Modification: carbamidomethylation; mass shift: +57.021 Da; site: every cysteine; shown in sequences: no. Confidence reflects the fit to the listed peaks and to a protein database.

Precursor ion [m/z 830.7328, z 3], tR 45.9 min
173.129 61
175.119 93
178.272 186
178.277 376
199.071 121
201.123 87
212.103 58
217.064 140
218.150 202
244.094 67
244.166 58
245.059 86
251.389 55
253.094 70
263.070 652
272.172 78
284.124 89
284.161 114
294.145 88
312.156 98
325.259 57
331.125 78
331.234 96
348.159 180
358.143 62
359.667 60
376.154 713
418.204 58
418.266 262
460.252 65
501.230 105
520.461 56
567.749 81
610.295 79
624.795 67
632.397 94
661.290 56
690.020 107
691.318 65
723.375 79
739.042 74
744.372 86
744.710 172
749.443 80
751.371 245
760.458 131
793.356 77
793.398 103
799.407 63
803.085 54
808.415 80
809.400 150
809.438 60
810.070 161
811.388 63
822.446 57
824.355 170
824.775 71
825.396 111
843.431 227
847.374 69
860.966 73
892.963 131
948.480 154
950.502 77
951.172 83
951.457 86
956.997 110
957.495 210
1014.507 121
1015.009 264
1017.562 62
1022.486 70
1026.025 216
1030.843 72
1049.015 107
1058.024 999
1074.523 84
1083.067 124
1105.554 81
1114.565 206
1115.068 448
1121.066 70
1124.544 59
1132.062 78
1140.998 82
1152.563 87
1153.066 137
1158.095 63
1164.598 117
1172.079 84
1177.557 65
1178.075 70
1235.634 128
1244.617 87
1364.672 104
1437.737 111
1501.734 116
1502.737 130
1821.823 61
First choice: M(ox)DISDQVAIHEAM(ox)EQQTISIAK, probability 99%
Modified residues: oxidation on M1 and oxidation on M13; Molecular formula: C103H172N28O39S2; Monoisotopic mass: 2489.1778 Da; Backbone bonds with an ion: 17 of 21; Protein: DNA replication licensing factor MCM6 (MCM6, P53091); Taxon: Saccharomyces cerevisiae; Neutral mass: 2489.177 Da; Stretches of unproven order: A8-I9, E14-Q15, T17-I18, A21-K22
Annotation: 199.071 (b2-64), 201.123 (y2-17), 218.150 (y2), 244.094 (DQ internal), 245.059 (b2-18), 263.070 (b2), 312.156 (b3-64), 331.125 (SDQ internal), 331.234 (y3), 348.159 (a3), 358.143 (b3-18), 376.154 (b3), 418.266 (y4), 632.397 (y6), 751.371 (y13^2+), 760.458 (y7), 809.400 (precursor-64^3+), 843.431 (y15^2+), 860.966 (y16-64^2+), 892.963 (y16^2+), 948.480 (y17-17^2+), 956.997 (y17^2+), 957.495 (y17^2+ isotope), 1014.507 (y18^2+), 1015.009 (y18^2+ isotope), 1017.562 (y9), 1026.025 (y19-64^2+), 1049.015 (y19-18^2+), 1058.024 (y19^2+), 1105.554 (y20-18^2+), 1114.565 (y20^2+), 1115.068 (y20^2+ isotope), 1164.598 (y10), 1172.079 (y21^2+), 1235.634 (y11), 1364.672 (y12), 1437.737 (y13-64), 1501.734 (y13), 1502.737 (y13 isotope)

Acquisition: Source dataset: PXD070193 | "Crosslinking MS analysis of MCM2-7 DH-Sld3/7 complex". Derived from Saccharomyces cerevisiae. Proteolysis was carried out with trypsin. Acquired on Orbitrap Fusion Lumos.